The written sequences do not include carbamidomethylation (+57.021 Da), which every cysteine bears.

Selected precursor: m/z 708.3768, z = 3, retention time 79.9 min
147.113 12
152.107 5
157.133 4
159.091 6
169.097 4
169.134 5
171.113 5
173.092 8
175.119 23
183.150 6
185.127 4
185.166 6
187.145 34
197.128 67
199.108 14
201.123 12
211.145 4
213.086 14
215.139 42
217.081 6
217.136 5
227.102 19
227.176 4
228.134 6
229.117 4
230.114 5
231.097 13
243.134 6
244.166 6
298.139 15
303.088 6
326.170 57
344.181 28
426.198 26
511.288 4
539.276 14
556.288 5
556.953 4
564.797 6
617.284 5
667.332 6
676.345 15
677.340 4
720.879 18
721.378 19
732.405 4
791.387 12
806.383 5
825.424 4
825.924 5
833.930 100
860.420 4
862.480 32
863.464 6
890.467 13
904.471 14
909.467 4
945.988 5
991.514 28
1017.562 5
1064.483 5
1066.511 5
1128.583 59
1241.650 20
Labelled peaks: 175.12 (y1) | 862.48 (y7) | 991.51 (y8) | 1128.58 (y9) | 564.80 (y9²⁺) | 1241.65 (y10) | 720.88 (y12²⁺) | 833.93 (y14²⁺) | 890.47 (y15²⁺) | 215.14 (b2) | 344.18 (b3) | 556.29 (y9-NH3²⁺) | 825.42 (y14-NH3²⁺) | 945.99 (y16-H2O²⁺) | 197.13 (b2-H2O) | 326.17 (b3-H2O) | 909.47 (b16-H2O²⁺) | 187.15 (a2) | 183.15 (internal IP-CO) | 199.11 (internal PE-CO) | 211.15 (internal IP) | 213.09 (internal TE-H2O) | 227.10 (internal PE) | 227.18 (internal LL) | 231.10 (internal TE) | 243.13 (internal EI) | 298.14 (internal PEA) | 426.20 (internal PEAQ) | 676.35 (internal PEAQIH) | 721.38 (y12²⁺+i) | 825.92 (y14-NH3²⁺+i)
Top candidate: LTEIPEAQIHEGFQELLR
Match confidence: very high, 99%
Modifications: none
Monoisotopic mass: 2122.1059 Da
Precursor mass error: +1.3 ppm
Matched intensity: 77%
Backbone bonds with an ion: 9 of 17
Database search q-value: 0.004

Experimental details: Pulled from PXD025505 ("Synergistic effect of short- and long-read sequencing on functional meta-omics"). The sample: organism: human gut metagenome; material: feces; clinical group: healthy; extract: protein fraction from sequential DNA/RNA/protein extraction, in-gel tryptic digest. The enzyme used for digestion was trypsin. The peptides were measured on Q Exactive HF.